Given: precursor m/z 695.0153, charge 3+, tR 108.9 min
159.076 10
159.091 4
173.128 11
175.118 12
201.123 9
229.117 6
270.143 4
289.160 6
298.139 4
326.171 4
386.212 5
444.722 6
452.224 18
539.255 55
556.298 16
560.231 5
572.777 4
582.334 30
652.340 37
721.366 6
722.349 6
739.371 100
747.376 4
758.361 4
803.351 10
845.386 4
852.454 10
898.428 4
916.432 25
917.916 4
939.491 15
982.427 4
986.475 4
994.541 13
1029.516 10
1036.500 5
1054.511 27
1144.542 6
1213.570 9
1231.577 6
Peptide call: SATDNAKDLIDSLSLSYNR - 99%
PTMs: none
Elemental formula: C87H143N25O34
Calculated mass: 2082.0229 Da
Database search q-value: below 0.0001
Protein: ATP synthase gamma chain (atpG, A0ABN3ZGM3)
Position in protein: 247-265
Species: Bacillus atrophaeus
Neutral mass: 2082.024 Da
Order not shown by the fragments: S1-A2, T3-A6, K7-D8
Marked peaks:
739.371  y6
539.255  y4
652.340  y5
1054.511  y9
916.432  b9
452.224  y3
939.491  y8
175.118  y1
173.128  int. SL-CO
852.454  y7
803.351  b8
159.076  b2
1029.516  b10
201.123  int. SL
1213.570  b12-H2O
1144.542  b11
1231.577  b12
722.349  y6-NH3
229.117  int. DL
721.366  y6-H2O
289.160  y2
560.231  b6
1036.500  y9-H2O
898.428  b9-H2O
572.777  b11²⁺

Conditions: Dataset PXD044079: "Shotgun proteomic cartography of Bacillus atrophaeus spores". The sample originates from Bacillus atrophaeus ATCC 9372. Experimental condition: strain: ATCC 9372; material: spores; extract: SDS-PAGE single band, trypsin digest. Digestion protease: trypsin. Acquisition was done on Q Exactive HF.